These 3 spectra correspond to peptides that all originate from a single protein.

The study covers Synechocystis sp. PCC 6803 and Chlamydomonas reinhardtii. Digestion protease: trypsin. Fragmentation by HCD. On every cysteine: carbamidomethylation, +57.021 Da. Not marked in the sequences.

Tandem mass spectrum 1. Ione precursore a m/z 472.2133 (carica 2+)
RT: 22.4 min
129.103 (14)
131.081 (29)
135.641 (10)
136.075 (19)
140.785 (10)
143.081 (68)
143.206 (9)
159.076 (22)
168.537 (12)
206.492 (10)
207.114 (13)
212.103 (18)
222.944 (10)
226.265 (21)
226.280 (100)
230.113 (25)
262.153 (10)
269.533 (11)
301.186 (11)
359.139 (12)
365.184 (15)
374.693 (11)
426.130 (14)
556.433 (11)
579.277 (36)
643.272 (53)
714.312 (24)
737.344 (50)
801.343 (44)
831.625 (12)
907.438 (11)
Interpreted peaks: [(365.184, "y3 +M[Oxidation]AK"), (643.272, "y5 +YD"), (714.312, "y6 +A"), (801.343, "y7 +S"), (143.081, "b2 +AA"), (230.113, "b3 +S"), (129.103, "y1-18"), (301.186, "y3-64"), (579.277, "y5-64"), (737.344, "y7-64"), (212.103, "b3-18"), (426.130, "int. YDM[Oxidation]"), (136.075, "immonium Y")]
Assignment: AASAYDM[Oxidation]AK (confident, 99%)

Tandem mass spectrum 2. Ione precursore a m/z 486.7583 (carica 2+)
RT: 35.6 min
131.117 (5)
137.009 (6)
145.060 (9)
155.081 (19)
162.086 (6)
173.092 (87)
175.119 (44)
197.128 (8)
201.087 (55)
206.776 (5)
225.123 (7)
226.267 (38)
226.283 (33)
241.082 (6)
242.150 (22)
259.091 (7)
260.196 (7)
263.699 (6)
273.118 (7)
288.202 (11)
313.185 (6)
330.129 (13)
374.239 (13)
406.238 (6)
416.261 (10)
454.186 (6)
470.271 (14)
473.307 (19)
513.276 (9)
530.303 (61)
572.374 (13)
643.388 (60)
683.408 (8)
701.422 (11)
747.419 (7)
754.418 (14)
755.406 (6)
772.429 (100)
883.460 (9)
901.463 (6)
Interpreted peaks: [(175.119, "y1 +R"), (288.202, "y2 +L"), (416.261, "y3 +Q"), (530.303, "y4 +N"), (643.388, "y5 +I"), (772.429, "y6 +E"), (901.463, "y7 +E"), (201.087, "b2 +AE"), (330.129, "b3 +E"), (513.276, "y4-17"), (754.418, "y6-18"), (755.406, "y6-17"), (883.460, "y7-18"), (173.092, "a2"), (241.082, "int. EE-18"), (242.150, "int. QL"), (259.091, "int. EE")]
Assignment: AEEINQLR (confident, 99%)

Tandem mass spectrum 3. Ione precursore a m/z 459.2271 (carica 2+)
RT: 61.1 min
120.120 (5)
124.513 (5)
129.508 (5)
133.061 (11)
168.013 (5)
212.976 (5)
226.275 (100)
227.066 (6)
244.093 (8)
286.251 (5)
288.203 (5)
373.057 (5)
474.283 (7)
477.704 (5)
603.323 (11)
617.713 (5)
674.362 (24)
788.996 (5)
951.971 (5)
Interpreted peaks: [(288.203, "y2 +LR"), (474.283, "y3 +W"), (603.323, "y4 +E"), (674.362, "y5 +A"), (244.093, "b2 +DQ"), (227.066, "b2-17")]
Assignment: DQAEWLR (confident, 99%)

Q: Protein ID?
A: Alpha-1,4 glucan phosphorylase (PHOA, Q2VA40, Chlamydomonas reinhardtii).

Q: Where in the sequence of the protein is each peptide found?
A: AASAYDMAK (649-657), AEEINQLR (755-762), DQAEWLR (831-837).

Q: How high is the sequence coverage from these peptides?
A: 24 out of 872 residues (3%).